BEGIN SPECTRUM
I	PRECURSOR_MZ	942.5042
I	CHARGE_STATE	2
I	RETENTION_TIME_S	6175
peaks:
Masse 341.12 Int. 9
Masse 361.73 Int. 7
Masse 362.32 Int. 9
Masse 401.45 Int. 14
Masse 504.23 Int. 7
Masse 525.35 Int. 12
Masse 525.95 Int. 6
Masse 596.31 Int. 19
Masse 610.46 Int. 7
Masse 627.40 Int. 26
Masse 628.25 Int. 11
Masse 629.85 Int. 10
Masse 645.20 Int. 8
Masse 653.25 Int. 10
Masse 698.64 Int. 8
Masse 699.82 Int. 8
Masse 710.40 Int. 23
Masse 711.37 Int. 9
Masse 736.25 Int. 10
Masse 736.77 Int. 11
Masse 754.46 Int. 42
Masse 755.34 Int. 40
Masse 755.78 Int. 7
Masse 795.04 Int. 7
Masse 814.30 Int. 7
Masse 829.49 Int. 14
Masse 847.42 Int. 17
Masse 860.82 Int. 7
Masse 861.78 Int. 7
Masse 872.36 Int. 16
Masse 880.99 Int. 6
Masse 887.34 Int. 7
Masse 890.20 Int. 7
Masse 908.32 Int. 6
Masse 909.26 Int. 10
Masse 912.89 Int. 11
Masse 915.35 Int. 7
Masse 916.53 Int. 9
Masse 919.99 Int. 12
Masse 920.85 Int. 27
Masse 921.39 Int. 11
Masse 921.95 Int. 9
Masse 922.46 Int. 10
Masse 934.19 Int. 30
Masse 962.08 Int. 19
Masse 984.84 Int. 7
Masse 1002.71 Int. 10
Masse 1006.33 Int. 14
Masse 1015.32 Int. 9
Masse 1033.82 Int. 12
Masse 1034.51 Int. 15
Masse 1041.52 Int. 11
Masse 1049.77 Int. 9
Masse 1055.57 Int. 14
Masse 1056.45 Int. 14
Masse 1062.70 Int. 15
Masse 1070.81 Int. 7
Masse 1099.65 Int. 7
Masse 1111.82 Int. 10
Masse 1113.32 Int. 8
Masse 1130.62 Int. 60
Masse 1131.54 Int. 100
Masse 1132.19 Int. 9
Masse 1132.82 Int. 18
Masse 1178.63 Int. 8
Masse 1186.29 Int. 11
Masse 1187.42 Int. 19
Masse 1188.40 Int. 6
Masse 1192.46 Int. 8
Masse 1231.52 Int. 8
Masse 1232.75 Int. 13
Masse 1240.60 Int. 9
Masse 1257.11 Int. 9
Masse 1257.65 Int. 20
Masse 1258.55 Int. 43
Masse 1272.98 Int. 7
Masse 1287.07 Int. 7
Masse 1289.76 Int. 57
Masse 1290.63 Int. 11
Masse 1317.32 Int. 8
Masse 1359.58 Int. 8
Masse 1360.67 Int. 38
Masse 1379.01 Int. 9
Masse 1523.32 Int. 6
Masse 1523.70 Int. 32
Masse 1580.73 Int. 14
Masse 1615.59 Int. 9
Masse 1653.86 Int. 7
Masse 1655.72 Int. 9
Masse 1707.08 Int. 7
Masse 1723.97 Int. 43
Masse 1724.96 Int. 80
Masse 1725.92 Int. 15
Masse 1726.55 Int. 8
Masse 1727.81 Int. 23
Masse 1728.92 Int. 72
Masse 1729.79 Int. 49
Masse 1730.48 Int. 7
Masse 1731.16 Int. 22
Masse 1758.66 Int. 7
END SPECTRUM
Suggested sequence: (tmtpro)-GYAGTPGFMAPELLR
Match confidence: high, 99%
Alternative assignments: none close
Chemical formula: C80[13C]7H135N19[15N]2O23S; Calculated monoisotopic mass: 1882.9936 Da; Cleavages seen: 8 of 14; Neutral mass: 1882.994 Da; Order not shown by the fragments: P6-F8, M9-A10, P11-E12, L13-R15
Labelled peaks:
* 401.45 = y3
* 627.40 = y5
* 829.49 = y7
* 1130.62 = y10
* 1231.52 = y11
* 1359.58 = y13
* 362.32 = b1
* 525.35 = b2
* 596.31 = b3
* 653.25 = b4
* 754.46 = b5
* 1055.57 = b8
* 1257.65 = b10
* 610.46 = y5-NH3
* 628.25 = y5 13C

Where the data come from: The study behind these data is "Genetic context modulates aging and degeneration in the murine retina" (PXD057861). The sample is from Mus musculus. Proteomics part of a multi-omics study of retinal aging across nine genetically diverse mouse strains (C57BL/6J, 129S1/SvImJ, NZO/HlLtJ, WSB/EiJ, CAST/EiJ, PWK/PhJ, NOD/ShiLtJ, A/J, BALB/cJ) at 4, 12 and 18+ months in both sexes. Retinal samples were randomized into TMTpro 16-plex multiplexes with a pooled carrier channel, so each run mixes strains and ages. Cleaved with trypsin. Setup: Orbitrap Eclipse, CID. Fragment tolerance: 0.5 m/z.